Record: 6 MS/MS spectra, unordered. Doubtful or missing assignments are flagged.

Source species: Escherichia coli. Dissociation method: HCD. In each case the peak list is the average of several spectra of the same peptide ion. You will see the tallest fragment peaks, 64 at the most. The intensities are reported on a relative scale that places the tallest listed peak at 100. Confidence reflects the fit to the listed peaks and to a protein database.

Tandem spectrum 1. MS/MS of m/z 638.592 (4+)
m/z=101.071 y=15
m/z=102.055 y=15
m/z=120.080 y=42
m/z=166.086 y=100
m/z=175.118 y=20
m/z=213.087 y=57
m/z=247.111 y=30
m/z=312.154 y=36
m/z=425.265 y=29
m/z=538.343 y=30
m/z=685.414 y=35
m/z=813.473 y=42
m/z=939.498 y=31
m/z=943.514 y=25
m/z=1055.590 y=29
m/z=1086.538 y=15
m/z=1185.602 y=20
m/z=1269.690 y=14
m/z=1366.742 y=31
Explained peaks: y1 +R 175.12 | y3 +HL 425.27 | y4 +I 538.34 | y5 +F 685.41 | y6 +Q 813.47 | y8 +LE 1055.59 | y10 +DV 1269.69 | y11 +P 1366.74 | b2 +VM(ox) 247.11 | b11 1185.60 | PD internal 213.09 | PDV internal 312.15 | immonium Q 101.07 | immonium E 102.06 | immonium F 120.08
Top candidate: VM(ox)AENGRLNALPDVLEQFIHLR
Probability: 90%
Competing matches: nothing close
Chemical formula: C112H183N33O33S
Cleavages seen: 9 of 21
Taxon: Escherichia coli

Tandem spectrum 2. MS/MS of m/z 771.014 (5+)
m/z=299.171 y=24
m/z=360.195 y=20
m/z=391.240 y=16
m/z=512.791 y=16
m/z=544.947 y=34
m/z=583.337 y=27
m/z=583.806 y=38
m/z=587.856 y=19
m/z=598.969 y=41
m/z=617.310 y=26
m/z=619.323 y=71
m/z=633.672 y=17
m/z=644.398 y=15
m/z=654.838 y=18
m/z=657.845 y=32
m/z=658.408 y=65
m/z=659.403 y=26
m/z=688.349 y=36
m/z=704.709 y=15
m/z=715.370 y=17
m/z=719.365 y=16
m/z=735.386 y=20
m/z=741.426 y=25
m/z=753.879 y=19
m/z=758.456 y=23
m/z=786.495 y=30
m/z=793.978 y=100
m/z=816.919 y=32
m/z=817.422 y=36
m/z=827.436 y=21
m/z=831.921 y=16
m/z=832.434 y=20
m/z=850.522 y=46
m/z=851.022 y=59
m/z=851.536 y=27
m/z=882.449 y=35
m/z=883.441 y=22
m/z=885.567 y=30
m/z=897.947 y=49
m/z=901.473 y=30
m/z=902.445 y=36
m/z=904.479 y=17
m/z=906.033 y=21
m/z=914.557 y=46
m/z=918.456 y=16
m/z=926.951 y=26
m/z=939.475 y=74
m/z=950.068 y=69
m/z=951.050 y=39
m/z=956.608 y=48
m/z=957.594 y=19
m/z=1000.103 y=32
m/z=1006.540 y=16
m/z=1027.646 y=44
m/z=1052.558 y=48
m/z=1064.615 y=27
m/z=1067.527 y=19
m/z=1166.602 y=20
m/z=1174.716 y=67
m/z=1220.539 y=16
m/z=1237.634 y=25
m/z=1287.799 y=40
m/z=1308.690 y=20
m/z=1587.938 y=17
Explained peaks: y3 +MIK 391.24 | y6 +PGI 658.41 | y7 +K 786.50 | y8 +V 885.57 | y9 +A 956.61 | y10 +A 1027.65 | y11 +F 1174.72 | y11^2 587.86 | y12 +I 1287.80 | y12^2 644.40 | y14^2 +DI 758.46 | y15^2 +A 793.98 | y16^2 +I 850.52 | y19^2 +VAQ(deam) 1000.10 | y20^2 +E 1064.62 | b7 735.39 | b8 +F 882.45 | b9 +G 939.48 | b10 +I 1052.56 | b11 +N 1166.60 | b11^2 583.81 | b12 +A 1237.63 | b12^2 619.32 | b13 +A 1308.69 | b13^2 654.84 | b14^2 +E 719.37 | b18^2 926.95 | y17-H2O^2 906.03 | b15-H2O^2 753.88 | b18-NH3^2 918.46 | b21-H2O^2 1067.53 | INA internal 299.17 | y6 M+1 659.40 | y16^2 M+1 851.02 | y16^2 M+2 851.54 | b8 M+1 883.44
Top candidate: VAALHDQFGINAAESAQEVAQ(deam)IADIIFAAVKPGIMIK
Probability: 75%
Competing matches: VAALHDQFGINAAESAQ(deam)EVAQIADIIFAAVKPGIMIK - 20%
Localization is not certain.
Taxon: Escherichia coli

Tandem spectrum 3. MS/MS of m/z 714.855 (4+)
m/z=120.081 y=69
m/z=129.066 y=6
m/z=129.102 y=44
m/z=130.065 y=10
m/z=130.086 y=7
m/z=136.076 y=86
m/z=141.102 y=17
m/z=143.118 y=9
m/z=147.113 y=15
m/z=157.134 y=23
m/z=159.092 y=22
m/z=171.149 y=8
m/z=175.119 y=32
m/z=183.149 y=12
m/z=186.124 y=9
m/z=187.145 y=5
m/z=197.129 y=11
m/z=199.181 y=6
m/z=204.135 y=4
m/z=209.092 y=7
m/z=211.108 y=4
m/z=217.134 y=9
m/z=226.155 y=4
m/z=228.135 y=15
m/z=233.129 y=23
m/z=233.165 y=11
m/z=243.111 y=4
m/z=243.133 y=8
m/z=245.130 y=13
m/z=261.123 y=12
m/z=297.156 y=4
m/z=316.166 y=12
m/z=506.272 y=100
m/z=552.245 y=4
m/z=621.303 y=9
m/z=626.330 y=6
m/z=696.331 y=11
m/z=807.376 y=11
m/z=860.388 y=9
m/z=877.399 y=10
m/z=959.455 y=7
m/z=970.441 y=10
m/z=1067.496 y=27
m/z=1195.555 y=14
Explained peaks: y1 +R 175.12 | y4 +PYA 506.27 | y5 +D 621.30 | y6 +W 807.38 | y7 +Y 970.44 | y8 +P 1067.50 | y10 +GA 1195.56 | b2 +VQ 228.14 | b8 877.40 | y4-NH3^2 245.13 | b2-NH3 211.11 | b7-H2O 696.33 | b9-NH3 959.46 | GA internal 129.07 | VP internal 197.13 | PY-CO internal 233.13 | QN internal 243.11 | PY internal 261.12 | PAF internal 316.17 | immonium F 120.08 | immonium Y 136.08 | immonium W 159.09
Top candidate: VQNTN(deam)GVYVVPAFTGLGAPYWDPYAR
Probability: 75%
Competing matches: VQN(deam)TNGVYVVPAFTGLGAPYWDPYAR - 15%
Localization is not certain.
Taxon: Escherichia coli

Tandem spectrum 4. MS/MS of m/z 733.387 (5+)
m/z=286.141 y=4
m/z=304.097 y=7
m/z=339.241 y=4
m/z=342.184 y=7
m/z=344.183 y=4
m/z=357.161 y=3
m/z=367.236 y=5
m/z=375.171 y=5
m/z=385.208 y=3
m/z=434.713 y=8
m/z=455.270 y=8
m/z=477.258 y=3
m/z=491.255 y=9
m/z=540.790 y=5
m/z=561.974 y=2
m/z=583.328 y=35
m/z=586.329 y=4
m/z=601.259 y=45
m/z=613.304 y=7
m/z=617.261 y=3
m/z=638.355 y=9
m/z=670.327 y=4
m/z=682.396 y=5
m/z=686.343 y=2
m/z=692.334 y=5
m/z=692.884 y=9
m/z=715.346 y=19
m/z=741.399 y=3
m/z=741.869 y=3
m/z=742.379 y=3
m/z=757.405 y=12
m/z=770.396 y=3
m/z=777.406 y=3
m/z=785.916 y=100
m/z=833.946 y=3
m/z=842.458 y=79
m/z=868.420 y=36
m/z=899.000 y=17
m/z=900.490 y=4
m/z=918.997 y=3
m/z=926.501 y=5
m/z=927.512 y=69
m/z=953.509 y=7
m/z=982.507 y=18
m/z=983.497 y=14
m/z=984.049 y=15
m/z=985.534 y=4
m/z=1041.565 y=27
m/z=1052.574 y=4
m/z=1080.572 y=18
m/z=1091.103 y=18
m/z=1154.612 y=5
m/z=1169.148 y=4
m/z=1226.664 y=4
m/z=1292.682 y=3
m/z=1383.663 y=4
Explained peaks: y9^2 586.33 | y11^2 +NV 692.88 | y12^2 +E 757.41 | y13^2 +G 785.92 | y14^2 +I 842.46 | y14^3 561.97 | y15^2 +I 899.00 | y16^2 +G 927.51 | y17^2 +L 984.05 | y18^2 +D 1041.57 | y19^2 +V 1091.10 | y21^2 +GV 1169.15 | y22^2 +D 1226.66 | b5 601.26 | b8 +IPG 868.42 | b8^2 434.71 | b9^2 +L 491.26 | b10 +V 1080.57 | b10^2 540.79 | b13 +MDG 1383.66 | b13^2 692.33 | b14^2 +V 741.87 | y9-NH3 1154.61 | y13-NH3^2 777.41 | y14-NH3^2 833.95 | y16-NH3^2 919.00 | a10 1052.57 | DLG internal 286.14 | MDG internal 304.10 | PGLV internal 367.24 | VDLG internal 385.21 | PGLVMD internal 613.30 | b14^2 M+1 742.38
Top candidate: VRDDDIPGLVMDGVVDLGIIGENVLEEELLNRR
Probability: 99%
Competing matches: nothing close
Chemical formula: C157H264N44O54S
Cleavages seen: 17 of 32
Taxon: Escherichia coli

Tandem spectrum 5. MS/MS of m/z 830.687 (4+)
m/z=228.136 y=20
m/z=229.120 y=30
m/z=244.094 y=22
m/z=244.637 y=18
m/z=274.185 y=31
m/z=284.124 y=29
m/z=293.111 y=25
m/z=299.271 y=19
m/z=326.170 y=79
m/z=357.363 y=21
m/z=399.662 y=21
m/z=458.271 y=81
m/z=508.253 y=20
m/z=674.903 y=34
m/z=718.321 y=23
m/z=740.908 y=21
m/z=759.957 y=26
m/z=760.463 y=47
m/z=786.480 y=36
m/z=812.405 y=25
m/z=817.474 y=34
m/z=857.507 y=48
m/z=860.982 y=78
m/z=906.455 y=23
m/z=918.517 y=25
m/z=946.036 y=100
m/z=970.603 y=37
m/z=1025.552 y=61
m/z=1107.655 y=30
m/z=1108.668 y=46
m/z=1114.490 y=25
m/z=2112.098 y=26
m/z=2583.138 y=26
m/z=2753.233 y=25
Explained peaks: y4 458.27 | y7 +SKL 786.48 | y8 +A 857.51 | y9 +L 970.60 | y10 +H 1107.66 | y12^2 +LQ 674.90 | y14^2 +AV 759.96 | y15^2 +N(deam) 817.47 | y16^2 +S 860.98 | y18^2 +GL 946.04 | NL internal 228.14 | ID internal 229.12 | EN internal 244.09 | PID internal 326.17 | y14^2 M+1 760.46
Top candidate: VNPIDFENSEGNLGLSN(deam)AVLQHLASKLPVSR
Probability: 90%
Competing matches: nothing close
Chemical formula: C145H235N41O48
Cleavages seen: 10 of 30
Taxon: Escherichia coli

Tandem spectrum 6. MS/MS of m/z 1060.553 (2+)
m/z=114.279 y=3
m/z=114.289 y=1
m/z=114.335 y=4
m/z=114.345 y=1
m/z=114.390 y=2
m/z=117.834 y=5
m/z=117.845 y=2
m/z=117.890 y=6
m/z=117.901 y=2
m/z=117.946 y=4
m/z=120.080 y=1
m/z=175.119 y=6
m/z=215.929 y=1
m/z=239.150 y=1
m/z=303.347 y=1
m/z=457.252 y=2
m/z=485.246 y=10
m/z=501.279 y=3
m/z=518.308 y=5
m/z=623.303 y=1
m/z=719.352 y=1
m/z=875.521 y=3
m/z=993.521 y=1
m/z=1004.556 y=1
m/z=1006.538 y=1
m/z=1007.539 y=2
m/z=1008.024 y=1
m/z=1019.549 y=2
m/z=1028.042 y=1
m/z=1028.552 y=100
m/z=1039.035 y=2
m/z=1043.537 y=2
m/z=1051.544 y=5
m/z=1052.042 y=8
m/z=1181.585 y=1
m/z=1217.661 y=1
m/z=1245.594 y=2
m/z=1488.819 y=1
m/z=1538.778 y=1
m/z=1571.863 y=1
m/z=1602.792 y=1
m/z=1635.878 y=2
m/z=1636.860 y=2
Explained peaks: y1 +R 175.12 | y4 +PFV 518.31 | y7 +IMI 875.52 | y8 +E 1004.56 | y10 +NV 1217.66 | y13 +GLT 1488.82 | y14 +M(ox) 1635.88 | b4 485.25 | b11 1245.59 | b11^2 623.30 | b14 +IMI 1602.79 | y4-NH3 501.28 | y14-CH4SO 1571.86 | b2-NH3 239.15 | b11-CH4SO 1181.59 | a4 457.25 | precursor-CH4SO^2 1028.55 | precursor-H2O^2 1051.54 | precursor-NH3^2 1052.04 | immonium F 120.08 | y14 M+1 1636.86
Top candidate: VRNDM(ox)GLTNVEIMIPFVR
Probability: 90%
Competing matches: nothing close
Chemical formula: C92H154N26O27S2
Cleavages seen: 7 of 17
Taxon: Escherichia coli